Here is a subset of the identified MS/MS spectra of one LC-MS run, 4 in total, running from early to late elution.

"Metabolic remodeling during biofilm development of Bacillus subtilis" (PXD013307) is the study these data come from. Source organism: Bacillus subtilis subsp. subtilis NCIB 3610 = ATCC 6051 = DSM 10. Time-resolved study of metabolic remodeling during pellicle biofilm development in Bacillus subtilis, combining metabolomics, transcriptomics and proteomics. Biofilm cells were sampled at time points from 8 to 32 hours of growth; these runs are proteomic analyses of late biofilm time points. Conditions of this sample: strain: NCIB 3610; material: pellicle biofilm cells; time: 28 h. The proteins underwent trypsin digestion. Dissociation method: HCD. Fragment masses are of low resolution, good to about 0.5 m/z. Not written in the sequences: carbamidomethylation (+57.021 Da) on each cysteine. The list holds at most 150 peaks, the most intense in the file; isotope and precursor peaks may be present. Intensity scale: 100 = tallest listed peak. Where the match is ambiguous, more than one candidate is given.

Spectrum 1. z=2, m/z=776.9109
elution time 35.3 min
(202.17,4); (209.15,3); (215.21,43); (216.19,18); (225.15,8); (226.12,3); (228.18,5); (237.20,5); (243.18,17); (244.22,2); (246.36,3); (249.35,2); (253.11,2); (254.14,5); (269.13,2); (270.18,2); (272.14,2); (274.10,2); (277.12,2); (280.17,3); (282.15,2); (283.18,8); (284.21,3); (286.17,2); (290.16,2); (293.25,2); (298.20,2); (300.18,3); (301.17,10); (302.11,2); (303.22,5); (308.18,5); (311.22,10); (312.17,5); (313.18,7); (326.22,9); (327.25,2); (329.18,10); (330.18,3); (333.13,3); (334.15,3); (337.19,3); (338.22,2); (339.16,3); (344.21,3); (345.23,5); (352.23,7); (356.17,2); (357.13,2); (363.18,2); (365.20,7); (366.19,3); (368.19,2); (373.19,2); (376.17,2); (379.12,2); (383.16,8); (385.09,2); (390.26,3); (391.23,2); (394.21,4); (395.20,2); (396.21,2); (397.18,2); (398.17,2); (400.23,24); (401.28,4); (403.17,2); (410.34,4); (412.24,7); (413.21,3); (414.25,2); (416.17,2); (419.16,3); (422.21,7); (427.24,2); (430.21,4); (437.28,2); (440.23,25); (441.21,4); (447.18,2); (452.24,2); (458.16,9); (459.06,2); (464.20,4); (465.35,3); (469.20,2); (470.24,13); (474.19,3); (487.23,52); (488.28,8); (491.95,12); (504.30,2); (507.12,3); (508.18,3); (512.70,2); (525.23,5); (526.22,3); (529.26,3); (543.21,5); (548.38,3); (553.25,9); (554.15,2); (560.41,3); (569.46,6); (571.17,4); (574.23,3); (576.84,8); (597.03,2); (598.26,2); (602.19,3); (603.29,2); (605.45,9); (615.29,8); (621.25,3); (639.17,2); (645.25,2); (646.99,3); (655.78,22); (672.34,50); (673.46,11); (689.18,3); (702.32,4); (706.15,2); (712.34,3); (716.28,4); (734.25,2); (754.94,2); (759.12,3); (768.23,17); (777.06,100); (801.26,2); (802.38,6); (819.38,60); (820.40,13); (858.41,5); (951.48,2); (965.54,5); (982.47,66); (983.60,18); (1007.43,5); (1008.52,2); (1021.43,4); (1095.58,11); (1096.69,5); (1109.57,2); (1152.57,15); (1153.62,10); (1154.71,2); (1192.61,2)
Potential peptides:
#1 ELTGGLYFGQPSKR (confidence 0.99)
Monoisotopic mass: 1551.8045 Da
Peak labels: y8 982.47, y7 819.38, y4 487.23, y6 672.34, a2 215.21, b5-18 440.23, y12(2+) 655.78, y8 M+1 983.60, b2 243.18, y10 1152.57, y7 M+1 820.40, y4-17 470.24, y8(2+) 491.95, y9 1095.58, y6 M+1 673.46, y10 M+1 1153.62, y11(2+) 605.45, b3-18 326.22, b6-18 553.25, b5 458.16, b4-18 383.16, y10(2+) 576.84, y4 M+1 488.28, y5 615.29, b2-18 225.15, y7-17 802.38, a6 543.21, y8-17 965.54, y9 M+1 1096.69, y2 303.22, b7-18 716.28, b5-18 M+1 441.21, b6 571.17, a5 430.21, y3 390.26, b3 344.21, b7 734.25, y11-17 1192.61, y5-17 598.26, b6-18 M+1 554.15, b5 M+1 459.06, y2-17 286.17

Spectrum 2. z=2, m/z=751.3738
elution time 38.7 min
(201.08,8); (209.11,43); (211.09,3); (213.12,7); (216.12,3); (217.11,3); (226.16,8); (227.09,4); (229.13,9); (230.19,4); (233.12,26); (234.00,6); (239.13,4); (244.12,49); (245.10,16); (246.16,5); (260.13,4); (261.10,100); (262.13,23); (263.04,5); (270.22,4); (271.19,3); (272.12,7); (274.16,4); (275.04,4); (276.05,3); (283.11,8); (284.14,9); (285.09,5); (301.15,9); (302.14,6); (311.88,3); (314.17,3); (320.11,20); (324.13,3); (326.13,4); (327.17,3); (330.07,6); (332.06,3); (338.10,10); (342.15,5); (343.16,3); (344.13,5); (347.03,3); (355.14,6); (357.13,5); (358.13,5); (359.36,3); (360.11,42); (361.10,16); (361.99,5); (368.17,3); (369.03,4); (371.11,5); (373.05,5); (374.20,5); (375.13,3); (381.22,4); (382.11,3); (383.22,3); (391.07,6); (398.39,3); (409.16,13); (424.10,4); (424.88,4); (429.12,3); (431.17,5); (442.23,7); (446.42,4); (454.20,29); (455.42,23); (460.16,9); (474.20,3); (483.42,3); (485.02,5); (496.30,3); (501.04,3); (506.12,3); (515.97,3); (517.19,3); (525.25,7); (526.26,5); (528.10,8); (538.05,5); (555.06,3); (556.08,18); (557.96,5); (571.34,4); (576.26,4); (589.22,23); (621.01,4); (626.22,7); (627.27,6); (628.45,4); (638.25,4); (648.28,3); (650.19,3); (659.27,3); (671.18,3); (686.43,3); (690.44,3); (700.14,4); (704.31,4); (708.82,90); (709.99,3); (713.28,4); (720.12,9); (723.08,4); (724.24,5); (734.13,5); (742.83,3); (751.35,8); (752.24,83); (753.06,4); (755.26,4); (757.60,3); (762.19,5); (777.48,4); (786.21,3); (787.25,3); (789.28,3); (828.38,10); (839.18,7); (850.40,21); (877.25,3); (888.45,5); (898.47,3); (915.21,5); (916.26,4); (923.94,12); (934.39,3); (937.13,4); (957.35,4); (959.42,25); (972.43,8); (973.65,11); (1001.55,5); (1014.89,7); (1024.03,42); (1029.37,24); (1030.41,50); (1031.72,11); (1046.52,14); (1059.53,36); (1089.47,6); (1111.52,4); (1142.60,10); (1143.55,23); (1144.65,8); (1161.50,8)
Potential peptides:
#1 MEVLGGCETAPLPK (confidence 0.99)
Monoisotopic mass: 1500.7316 Da
Peak labels: b2 261.10, b10-18 1030.41, y2 244.12, b3 360.11, y4 454.20, a2 233.12, b9-18 959.42, y10 1029.37, y11 1142.60, y9 972.43, y5 525.25, b3-18 342.15, y3 357.13

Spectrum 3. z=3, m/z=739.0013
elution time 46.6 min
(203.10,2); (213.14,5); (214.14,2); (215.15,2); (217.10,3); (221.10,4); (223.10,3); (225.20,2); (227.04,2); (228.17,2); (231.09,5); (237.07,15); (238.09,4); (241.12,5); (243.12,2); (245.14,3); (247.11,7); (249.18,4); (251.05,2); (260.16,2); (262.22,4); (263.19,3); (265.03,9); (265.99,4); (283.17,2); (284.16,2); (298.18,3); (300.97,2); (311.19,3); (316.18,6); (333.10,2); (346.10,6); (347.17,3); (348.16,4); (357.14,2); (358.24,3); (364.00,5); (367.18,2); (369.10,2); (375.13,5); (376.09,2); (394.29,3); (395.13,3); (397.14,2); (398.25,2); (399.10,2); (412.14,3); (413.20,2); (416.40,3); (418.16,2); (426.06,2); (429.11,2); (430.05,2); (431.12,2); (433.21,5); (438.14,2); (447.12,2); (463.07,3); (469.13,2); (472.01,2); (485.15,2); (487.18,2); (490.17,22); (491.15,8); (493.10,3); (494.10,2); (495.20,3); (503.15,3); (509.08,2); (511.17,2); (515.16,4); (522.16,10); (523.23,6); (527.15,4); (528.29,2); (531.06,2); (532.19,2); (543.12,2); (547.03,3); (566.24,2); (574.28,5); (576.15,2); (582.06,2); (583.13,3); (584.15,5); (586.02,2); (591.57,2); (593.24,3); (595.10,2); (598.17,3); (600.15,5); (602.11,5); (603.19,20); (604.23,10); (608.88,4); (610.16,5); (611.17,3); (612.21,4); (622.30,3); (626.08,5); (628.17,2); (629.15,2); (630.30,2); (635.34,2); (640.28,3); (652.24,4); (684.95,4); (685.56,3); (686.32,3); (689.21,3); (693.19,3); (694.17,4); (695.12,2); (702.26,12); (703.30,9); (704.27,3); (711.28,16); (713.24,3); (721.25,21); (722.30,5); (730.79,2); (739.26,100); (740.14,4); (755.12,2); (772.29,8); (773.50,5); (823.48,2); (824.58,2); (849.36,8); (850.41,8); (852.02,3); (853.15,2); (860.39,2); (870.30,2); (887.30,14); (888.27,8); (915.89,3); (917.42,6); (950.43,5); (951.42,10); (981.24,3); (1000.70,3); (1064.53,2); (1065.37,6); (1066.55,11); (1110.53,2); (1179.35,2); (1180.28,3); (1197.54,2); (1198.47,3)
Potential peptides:
#1 EEDPVHYEESIDSYFISR (confidence 0.90)
Monoisotopic mass: 2213.9753 Da
Peak labels: y7 887.30, y4 522.16, y7 M+1 888.27, y6 772.29, y3 375.13, b7 870.30, y13(2+) 823.48

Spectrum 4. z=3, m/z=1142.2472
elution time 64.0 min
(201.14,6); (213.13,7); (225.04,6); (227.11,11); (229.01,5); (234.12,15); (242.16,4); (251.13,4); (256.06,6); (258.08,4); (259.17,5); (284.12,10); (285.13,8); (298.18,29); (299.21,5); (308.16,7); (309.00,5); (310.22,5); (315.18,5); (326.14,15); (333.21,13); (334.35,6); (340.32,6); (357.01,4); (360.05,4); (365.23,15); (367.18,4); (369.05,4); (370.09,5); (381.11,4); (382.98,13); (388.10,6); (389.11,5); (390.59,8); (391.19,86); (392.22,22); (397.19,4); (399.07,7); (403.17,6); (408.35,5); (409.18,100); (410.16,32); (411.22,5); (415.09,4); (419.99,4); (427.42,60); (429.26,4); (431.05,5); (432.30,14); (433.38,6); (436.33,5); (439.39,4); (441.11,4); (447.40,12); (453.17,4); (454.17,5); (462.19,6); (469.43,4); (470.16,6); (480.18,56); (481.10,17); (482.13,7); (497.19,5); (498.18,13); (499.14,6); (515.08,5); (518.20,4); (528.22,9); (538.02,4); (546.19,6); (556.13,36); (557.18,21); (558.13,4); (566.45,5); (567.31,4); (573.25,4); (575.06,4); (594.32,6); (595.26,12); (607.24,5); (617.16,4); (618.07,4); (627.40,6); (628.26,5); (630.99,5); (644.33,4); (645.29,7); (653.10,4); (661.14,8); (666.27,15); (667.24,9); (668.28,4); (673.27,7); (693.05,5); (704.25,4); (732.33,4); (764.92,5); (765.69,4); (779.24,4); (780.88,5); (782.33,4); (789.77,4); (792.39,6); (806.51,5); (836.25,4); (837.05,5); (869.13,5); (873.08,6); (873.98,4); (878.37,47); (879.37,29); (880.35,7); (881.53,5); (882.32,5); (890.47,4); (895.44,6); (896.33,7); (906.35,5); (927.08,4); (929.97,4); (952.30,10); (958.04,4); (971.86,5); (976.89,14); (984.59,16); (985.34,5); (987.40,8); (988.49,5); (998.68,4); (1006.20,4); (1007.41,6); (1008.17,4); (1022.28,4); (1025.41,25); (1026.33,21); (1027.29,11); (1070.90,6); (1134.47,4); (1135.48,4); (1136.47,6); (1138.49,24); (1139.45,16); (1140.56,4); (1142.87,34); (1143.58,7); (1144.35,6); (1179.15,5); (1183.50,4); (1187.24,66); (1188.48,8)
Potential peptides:
#1 [Gln->pyro-Glu]-QLTTAPAEEEPSSNEIHIGSLVIFPDAYVVSK (confidence 0.90)
Monoisotopic mass: 3423.7086 Da
Peak labels: b4-18 409.18, y7(2+) 391.19, b5-18 480.18, y8 878.37, b4-18 M+1 410.16, y8 M+1 879.37, y9 1025.41, y10 or y21(2+) 1138.49, b5-18 M+1 481.10, b3 326.14, y2 234.12, y6 or b7 666.27, y4 432.30, y3 333.21, b5 498.18, y5 or b6 595.26, b2 225.04, y4 M+1 433.38